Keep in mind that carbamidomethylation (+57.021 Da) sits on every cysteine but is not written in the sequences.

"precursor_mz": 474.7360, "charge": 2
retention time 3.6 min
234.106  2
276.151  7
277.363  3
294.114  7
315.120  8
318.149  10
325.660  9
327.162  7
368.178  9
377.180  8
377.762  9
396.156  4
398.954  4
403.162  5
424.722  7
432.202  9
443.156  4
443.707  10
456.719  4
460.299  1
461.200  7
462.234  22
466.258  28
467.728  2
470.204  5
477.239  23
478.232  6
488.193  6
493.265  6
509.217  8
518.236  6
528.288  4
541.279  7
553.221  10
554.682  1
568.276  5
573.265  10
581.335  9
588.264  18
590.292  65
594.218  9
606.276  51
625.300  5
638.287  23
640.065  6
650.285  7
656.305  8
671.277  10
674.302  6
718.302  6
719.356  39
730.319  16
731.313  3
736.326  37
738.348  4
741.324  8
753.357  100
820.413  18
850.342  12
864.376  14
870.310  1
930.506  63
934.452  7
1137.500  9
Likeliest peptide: QTLENSEK
Confidence: 99%
Modified residues: none
Calculated mass: 947.4560 Da
Explained intensity: 20%
Bonds covered: 5 of 7
Neutral mass: 947.457 Da
Order not shown by the fragments: N5-S6, E7-K8
Ions assigned:
m/z 606.276: y5
m/z 719.356: y6
m/z 477.239: y4
m/z 820.413: y7
m/z 588.264: y5-H2O
m/z 656.305: b6-NH3
m/z 276.151: y2
m/z 568.276: b5-H2O

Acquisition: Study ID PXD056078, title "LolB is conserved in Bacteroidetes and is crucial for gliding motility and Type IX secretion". This one is from Flavobacterium johnsoniae. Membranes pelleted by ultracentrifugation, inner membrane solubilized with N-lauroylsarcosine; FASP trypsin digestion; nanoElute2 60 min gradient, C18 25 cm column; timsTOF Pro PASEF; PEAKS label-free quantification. For digestion, trypsin was used. Which instrument? timsTOF Pro.